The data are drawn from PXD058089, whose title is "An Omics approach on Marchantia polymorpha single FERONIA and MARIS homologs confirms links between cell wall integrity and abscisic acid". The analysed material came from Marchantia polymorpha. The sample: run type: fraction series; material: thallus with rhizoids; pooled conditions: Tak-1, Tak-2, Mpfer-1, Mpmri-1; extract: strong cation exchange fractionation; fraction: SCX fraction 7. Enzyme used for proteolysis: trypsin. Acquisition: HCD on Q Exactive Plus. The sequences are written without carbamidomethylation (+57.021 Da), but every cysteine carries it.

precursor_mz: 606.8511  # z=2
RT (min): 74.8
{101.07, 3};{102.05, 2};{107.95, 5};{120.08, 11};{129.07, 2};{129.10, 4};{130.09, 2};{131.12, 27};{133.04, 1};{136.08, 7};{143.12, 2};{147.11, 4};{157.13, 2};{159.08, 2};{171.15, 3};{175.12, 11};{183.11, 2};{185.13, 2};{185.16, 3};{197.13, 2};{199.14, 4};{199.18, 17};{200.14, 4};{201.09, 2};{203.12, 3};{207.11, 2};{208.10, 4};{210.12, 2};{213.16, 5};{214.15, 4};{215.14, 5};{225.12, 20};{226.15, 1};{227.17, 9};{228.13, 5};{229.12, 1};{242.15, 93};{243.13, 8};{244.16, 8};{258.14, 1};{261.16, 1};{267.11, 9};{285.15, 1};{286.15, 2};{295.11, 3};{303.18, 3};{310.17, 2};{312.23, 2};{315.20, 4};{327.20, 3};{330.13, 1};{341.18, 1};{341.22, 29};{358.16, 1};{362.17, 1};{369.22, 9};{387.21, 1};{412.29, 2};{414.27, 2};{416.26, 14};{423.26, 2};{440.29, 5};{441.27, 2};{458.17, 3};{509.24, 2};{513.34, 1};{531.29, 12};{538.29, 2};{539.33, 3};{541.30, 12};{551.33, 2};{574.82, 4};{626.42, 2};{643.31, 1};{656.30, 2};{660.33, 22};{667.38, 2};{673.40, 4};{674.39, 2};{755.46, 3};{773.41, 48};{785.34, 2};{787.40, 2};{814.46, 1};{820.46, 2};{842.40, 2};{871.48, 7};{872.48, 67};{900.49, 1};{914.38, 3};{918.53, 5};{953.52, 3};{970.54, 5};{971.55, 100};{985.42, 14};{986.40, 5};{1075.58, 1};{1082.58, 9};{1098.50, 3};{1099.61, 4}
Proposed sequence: IQVVLEDLQR
Reliability: 0.99
Alternatives: none
Modifications: none; Chemical formula: C53H93N15O17; Calculated monoisotopic mass: 1211.6874 Da; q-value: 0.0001; Protein match: starch synthase (AXG93_3384s1460, A0A176WH60); Residues: 512-521; Organism: Marchantia polymorpha; Stretches of unproven order: none
Peak assignments: 101.07: imm(Q) | 102.05: imm(E) | 171.15: VV-CO internal | 175.12: y1 | 185.16: VL-CO internal | 199.14: VV internal | 200.14: QV-CO internal | 213.16: VL internal | 214.15: a2 | 215.14: LE-CO internal | 225.12: b2-NH3 | 228.13: QV internal | 229.12: DL internal | 242.15: b2 | 243.13: LE internal | 286.15: y2-NH3 | 303.18: y2 | 312.23: VVL internal | 327.20: QVV internal | 341.22: b3 | 358.16: LED internal | 387.21: y6++ | 412.29: a4 | 416.26: y3 | 423.26: b4-NH3 | 440.29: b4 | 441.27: VVLE internal | 531.29: y4 | 541.30: y9-H2O++ | 643.31: y5-NH3 | 660.33: y5 | 773.41: y6 | 872.48: y7 | 971.55: y8 | 1082.58: y9-NH3 | 1099.61: y9